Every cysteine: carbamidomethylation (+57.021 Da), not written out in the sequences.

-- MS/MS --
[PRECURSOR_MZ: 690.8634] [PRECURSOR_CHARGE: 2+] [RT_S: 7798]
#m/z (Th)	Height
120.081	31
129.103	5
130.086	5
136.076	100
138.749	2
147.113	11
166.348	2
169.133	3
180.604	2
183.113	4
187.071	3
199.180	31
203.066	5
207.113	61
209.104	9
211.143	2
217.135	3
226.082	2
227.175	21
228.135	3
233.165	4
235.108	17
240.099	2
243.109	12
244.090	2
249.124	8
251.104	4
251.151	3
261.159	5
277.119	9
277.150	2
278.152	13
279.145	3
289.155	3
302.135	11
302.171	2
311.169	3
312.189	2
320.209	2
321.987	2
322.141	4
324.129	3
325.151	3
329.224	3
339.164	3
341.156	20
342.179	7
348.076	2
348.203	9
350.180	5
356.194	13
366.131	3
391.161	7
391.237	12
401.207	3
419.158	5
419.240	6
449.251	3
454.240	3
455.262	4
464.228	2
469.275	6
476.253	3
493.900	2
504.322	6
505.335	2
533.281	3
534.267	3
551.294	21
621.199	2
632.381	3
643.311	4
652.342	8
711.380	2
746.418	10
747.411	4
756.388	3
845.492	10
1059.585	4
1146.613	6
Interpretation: AYSDVVNQLLMK (confident)
Modified residues: none
Formula: C61H101N15O19S
Calculated mass: 1379.7119 Da
Mass error: +0.3 ppm
Bond coverage: 9 of 11
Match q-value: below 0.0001
From protein: Thiol:disulfide interchange protein (dsbA, B4EZ68)
Neutral mass: 1379.712 Da
Interpreted peaks: 129.103 [y1-H2O]; 130.086 [y1-NH3]; 136.076 [immonium Y]; 147.113 [y1]; 199.180 [int(LL-CO)]; 203.066 [int(SD)]; 207.113 [a2]; 227.175 [int(LL)]; 235.108 [b2]; 243.109 [int(NQ)]; 251.104 [int(YS)]; 278.152 [y2]; 302.135 [int(SDV)]; 322.141 [b3]; 342.179 [int(VNQ)]; 356.194 [int(NQL)]; 366.131 [int(YSD)]; 391.237 [y3]; 419.158 [b4-H2O]; 455.262 [int(VNQL)]; 469.275 [int(NQLL)]; 504.322 [y4]; 632.381 [y5]; 746.418 [y6]; 845.492 [y7]; 1059.585 [y9]; 1146.613 [y10]

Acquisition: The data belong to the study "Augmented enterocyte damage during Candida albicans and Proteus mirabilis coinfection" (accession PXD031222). The study covers Candida albicans and Proteus mirabilis HI4320. Peptides were produced with trypsin as the protease. Note that the instrument was Q Exactive HF.